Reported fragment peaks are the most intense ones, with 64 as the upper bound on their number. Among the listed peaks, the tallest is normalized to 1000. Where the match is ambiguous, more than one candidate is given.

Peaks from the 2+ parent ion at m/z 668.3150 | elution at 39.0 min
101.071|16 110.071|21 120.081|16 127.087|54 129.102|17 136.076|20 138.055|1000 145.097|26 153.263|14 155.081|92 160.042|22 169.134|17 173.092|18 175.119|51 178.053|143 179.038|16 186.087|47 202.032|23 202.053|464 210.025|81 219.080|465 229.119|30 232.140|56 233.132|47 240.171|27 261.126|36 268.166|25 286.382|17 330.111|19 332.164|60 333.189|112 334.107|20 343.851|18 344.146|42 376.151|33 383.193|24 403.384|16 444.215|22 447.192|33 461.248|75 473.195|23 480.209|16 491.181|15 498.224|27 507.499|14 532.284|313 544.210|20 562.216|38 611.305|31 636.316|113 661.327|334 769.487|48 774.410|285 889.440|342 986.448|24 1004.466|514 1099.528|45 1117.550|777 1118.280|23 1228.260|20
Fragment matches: 175.119 y1 | 232.140 y2 | 333.189 y3 | 461.248 y4 | 532.284 y5 | 661.327 y6 | 774.410 y7 | 889.440 y8 | 1004.466 y9 | 1117.550 y10 | 219.080 b2 | 332.164 b3 | 447.192 b4 | 562.216 b5 | 986.448 y9-H2O | 155.081 b2-CH4SO | 268.166 b3-CH4SO | 383.193 b4-CH4SO | 498.224 b5-CH4SO | 544.210 b5-H2O | 611.305 b6-CH4SO | 636.316 precursor-CH4SO 2+ | 229.119 internal-LD | 233.132 internal-M[Oxidation]L-CO | 261.126 internal-M[Oxidation]L | 344.146 internal-LDD | 376.151 internal-M[Oxidation]LD | 491.181 internal-M[Oxidation]LDD | 101.071 Imm-Q
Candidate: AM[Oxidation]LDDLEAQTGR, probability 99%
Calculated monoisotopic mass: 1334.6136 Da
Matched intensity: 63%
Bond coverage: 10 of 11
Neutral mass: 1334.615 Da
Residues whose order the peaks leave open: A1-M2

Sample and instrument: Enzyme: trypsin. Fragmentation was carried out by HCD, with Q Exactive as the instrument.